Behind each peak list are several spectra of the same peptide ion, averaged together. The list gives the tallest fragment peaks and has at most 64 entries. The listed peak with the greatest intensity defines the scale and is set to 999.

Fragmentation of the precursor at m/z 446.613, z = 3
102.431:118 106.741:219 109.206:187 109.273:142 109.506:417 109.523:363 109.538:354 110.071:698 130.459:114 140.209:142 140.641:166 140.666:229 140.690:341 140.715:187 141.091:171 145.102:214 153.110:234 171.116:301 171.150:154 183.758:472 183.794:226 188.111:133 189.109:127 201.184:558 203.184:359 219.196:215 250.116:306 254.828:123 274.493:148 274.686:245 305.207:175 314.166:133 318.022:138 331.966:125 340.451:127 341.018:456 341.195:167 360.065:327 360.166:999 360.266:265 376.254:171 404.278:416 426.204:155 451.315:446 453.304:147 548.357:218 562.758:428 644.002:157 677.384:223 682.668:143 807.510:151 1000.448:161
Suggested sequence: [+304.2054]-VASDLPK[+304.2054] [highly likely]
Mods: an iTRAQ 8-plex tag on the N-terminus and an iTRAQ 8-plex tag on K7; Intensity explained: 13%; Cleavages seen: 4 of 6; Source protein: Elongation factor 2 (LOS1, Q9ASR1); Protein's organism: Arabidopsis thaliana; Stretches of unproven order: A2-D4
Annotated peaks:
102.431 118 none
106.741 219 none
109.206 187 none
109.273 142 none
109.506 417 none
109.523 363 none
109.538 354 none
110.071 698 none
130.459 114 none
140.209 142 none
140.641 166 none
140.666 229 none
140.690 341 none
140.715 187 none
141.091 171 none
145.102 214 none
153.110 234 none
171.116 301 none
171.150 154 none
183.758 472 none
183.794 226 none
188.111 133 none
189.109 127 none
201.184 558 none
203.184 359 none
219.196 215 none
250.116 306 none
254.828 123 none
274.493 148 none
274.686 245 y2^2+
305.207 175 tag ion
314.166 133 none
318.022 138 none
331.966 125 none
340.451 127 none
341.018 456 none
341.195 167 none
360.065 327 none
360.166 999 none
360.266 265 none
376.254 171 none
404.278 416 b1
426.204 155 none
451.315 446 y1
453.304 147 none
548.357 218 y2
562.758 428 none
644.002 157 none
677.384 223 b4
682.668 143 none
807.510 151 none
1000.448 161 none

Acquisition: The sample comes from Arabidopsis thaliana. Fragmentation method: HCD.